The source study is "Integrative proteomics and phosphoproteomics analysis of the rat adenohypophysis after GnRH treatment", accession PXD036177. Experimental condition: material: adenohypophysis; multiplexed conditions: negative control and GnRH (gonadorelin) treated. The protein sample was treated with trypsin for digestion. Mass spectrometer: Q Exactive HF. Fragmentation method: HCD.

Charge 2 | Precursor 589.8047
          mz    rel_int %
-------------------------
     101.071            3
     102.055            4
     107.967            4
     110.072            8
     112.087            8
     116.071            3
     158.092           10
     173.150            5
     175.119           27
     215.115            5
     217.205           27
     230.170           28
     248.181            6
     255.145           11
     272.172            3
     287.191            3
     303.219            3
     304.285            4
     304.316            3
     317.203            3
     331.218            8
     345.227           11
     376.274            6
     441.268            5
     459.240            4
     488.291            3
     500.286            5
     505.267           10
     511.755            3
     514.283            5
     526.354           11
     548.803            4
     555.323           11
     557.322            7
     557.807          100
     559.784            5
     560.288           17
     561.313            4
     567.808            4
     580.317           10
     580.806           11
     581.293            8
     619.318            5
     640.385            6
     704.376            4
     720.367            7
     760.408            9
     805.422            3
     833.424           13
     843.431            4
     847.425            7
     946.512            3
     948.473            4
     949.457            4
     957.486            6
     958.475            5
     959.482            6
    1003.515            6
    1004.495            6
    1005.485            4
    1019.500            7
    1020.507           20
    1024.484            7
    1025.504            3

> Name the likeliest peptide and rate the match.
(tmt)-SQDSLM(ox)PR [98%]

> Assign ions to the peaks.
immonium Q	101.071
immonium R-NH3	112.087
y1-NH3+	158.092
y1+	175.119
intact tag	230.170
y2-NH3+	255.145
y2+	272.172
b1+	317.203
y4-H2O+	514.283
y5-CH4SO+	555.323
p-CH4SO++	557.807
b3+	560.288
p-H2O++	580.806
p-NH3++	581.293
y5+	619.318
b5+	760.408
b7+	1004.495

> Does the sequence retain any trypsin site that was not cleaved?
None present.

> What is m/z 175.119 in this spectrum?
m/z 175.119 = y1+; the last residue (R), charge 1+.

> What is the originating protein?
Zinc finger protein 512B (Zfp512b, A0A8I6AJD9), residues 957 to 964.